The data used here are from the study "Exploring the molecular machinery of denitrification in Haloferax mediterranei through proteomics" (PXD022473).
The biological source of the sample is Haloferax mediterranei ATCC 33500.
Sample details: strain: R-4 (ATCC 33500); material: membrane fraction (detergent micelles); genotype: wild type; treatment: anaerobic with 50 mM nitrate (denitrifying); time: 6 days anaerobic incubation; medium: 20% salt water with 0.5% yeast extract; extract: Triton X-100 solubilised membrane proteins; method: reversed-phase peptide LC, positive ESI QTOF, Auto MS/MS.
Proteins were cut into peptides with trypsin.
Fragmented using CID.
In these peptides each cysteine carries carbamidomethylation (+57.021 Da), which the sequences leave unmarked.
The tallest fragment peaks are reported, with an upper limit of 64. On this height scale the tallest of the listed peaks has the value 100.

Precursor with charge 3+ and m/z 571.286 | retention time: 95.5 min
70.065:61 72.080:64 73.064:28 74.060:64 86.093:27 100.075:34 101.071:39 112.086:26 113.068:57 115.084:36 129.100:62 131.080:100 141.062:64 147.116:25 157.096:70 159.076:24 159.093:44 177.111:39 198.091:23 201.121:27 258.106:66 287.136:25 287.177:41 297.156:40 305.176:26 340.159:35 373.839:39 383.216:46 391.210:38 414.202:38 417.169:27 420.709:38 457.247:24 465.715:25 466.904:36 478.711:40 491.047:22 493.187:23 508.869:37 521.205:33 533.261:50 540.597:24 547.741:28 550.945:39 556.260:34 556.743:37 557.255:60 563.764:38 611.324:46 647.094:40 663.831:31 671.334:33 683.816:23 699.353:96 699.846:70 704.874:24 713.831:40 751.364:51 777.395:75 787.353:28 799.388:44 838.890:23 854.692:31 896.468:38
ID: GTGVADALMDAVLDHAR
Probability: 90%
Modifications: none
Monoisotopic mass: 1710.8359 Da
Explained intensity: 27%
Cleavages seen: 6 of 16
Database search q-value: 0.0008
Protein match: Acetyltransferase (wecD, I3R7A3)
Location: 119-135
Taxon: Haloferax mediterranei
Residues whose order the peaks leave open: G1-T2, G3-V4, D6-M9, D10-V12, L13-D14, H15-R17
Matched peaks:
70.065 61 unassigned
72.080 64 V immonium
73.064 28 unassigned
74.060 64 T immonium
86.093 27 L/I immonium
100.075 34 unassigned
101.071 39 unassigned
112.086 26 R-NH3 immonium
113.068 57 unassigned
115.084 36 unassigned
129.100 62 unassigned
131.080 100 a2
141.062 64 unassigned
147.116 25 unassigned
157.096 70 unassigned
159.076 24 b2
159.093 44 unassigned
177.111 39 unassigned
198.091 23 b3-H2O
201.121 27 unassigned
258.106 66 unassigned
287.136 25 unassigned
287.177 41 unassigned
297.156 40 b4-H2O
305.176 26 unassigned
340.159 35 unassigned
373.839 39 unassigned
383.216 46 y3
391.210 38 unassigned
414.202 38 unassigned
417.169 27 unassigned
420.709 38 unassigned
457.247 24 unassigned
465.715 25 unassigned
466.904 36 unassigned
478.711 40 unassigned
491.047 22 unassigned
493.187 23 unassigned
508.869 37 unassigned
521.205 33 unassigned
533.261 50 unassigned
540.597 24 unassigned
547.741 28 unassigned
550.945 39 unassigned
556.260 34 unassigned
556.743 37 unassigned
557.255 60 unassigned
563.764 38 unassigned
611.324 46 y5
647.094 40 unassigned
663.831 31 y12^2
671.334 33 unassigned
683.816 23 unassigned
699.353 96 y13^2
699.846 70 unassigned
704.874 24 unassigned
713.831 40 unassigned
751.364 51 unassigned
777.395 75 y15^2
787.353 28 unassigned
799.388 44 unassigned
838.890 23 unassigned
854.692 31 unassigned
896.468 38 y8